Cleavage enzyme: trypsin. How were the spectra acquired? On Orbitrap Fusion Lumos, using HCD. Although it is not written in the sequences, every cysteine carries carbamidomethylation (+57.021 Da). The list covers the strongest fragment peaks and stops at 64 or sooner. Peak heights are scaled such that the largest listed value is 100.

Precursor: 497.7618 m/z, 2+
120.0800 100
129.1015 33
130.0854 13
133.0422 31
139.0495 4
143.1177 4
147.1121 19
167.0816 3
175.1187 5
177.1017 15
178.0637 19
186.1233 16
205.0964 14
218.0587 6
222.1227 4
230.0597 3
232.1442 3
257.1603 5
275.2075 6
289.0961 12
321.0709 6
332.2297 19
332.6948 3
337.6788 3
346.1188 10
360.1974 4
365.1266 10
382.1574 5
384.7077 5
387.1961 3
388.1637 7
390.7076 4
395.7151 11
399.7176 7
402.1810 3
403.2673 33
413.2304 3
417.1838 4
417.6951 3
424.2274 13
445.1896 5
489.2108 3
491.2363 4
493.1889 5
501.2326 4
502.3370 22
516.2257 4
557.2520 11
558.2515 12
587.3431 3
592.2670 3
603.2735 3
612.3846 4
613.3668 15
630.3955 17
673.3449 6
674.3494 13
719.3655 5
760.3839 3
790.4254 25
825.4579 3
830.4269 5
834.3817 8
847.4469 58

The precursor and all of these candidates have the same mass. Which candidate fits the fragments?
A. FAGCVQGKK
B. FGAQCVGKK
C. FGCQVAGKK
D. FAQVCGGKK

C = FGCQVAGKK. For the b and y ions, the match counts are 6 for A, 9 for B, 13 for C and 5 for D.

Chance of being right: 99%
Marked peaks: imm(F) at 120.0800; y1-H2O at 129.1015; y1-NH3 at 130.0854; imm(C(cam)) at 133.0422; y1 at 147.1121; a2 at 177.1017; internal-GK at 186.1233; b2 at 205.0964; internal-GC at 218.0587; internal-AGK at 257.1603; y2 at 275.2075; internal-CQ at 289.0961; y3 at 332.2297; internal-GCQ at 346.1188; b3 at 365.1266; y7-NH3^2+ at 387.1961; internal-CQV at 388.1637; y7^2+ at 395.7151; y4 at 403.2673; y8^2+ at 424.2274; internal-GCQV at 445.1896; b4 at 493.1889; y5 at 502.3370; y6-NH3 at 613.3668; y6 at 630.3955; y7 at 790.4254; y8-NH3 at 830.4269; y8 at 847.4469